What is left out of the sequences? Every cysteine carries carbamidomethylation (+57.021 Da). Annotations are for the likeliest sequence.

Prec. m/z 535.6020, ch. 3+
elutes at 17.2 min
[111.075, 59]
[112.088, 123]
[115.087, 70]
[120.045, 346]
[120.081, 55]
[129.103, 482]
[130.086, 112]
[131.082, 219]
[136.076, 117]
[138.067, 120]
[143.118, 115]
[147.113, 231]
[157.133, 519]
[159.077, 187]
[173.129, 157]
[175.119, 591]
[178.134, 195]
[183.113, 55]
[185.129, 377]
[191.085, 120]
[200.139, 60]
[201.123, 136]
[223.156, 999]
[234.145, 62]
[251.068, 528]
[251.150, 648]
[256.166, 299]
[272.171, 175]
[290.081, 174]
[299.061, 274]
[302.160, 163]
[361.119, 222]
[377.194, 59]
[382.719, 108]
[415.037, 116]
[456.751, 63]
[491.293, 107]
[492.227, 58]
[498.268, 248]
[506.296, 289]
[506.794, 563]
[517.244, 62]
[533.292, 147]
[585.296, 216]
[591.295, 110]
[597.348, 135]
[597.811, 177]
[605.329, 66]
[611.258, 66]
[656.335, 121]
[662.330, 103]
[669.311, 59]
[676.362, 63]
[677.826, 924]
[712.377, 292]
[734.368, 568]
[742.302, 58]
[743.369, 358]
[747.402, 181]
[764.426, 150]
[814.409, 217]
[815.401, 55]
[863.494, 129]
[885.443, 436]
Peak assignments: 175.119 -> y1+ +R, 272.171 -> y2+ +P, 764.426 -> y7+, 382.719 -> y7++, 863.494 -> y8+ +V, 533.292 -> y10++ +AM, 597.811 -> y11++ +E, 677.826 -> y12++ +C, 734.368 -> y13++ +L, 251.150 -> b2+ +HL, 611.258 -> b5+ +CEA, 742.302 -> b6+ +M, 492.227 -> b9++ +VAA, 605.329 -> y5-NH3+, 676.362 -> y6-NH3+, 747.402 -> y7-NH3+, 669.311 -> y12-NH3++, 223.156 -> a2+, 361.119 -> CEA internal, 112.088 -> Imm-R-NH3
Best hit: HLCEAMVAAGHRPR, probability 0.99
PTMs: only the fixed ones; Molecular formula: C66H109N25O18S2; Monoisotopic mass: 1603.7824 Da; Share of listed intensity explained: 39%; Backbone bonds with an ion: 10 of 13; Organism: Myxococcus xanthus; Observed mass: 1603.784 Da; Stretches of unproven order: G10-R12
Apparently also in the isolation window: AIAASASPPER [z=2] - 185.129 -> b2+, 256.166 -> b3+, 498.268 -> y4+, 585.296 -> y5+, 656.335 -> y6+, 743.369 -> y7+, 814.409 -> y8+, 885.443 -> y9+

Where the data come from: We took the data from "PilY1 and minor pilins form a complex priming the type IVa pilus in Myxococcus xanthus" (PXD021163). The sample was taken from Myxococcus xanthus DK 1622. Recorded for this sample: strain: DK1622 derivative. Proteins were proteolysed with trypsin. MS instrument: Q Exactive.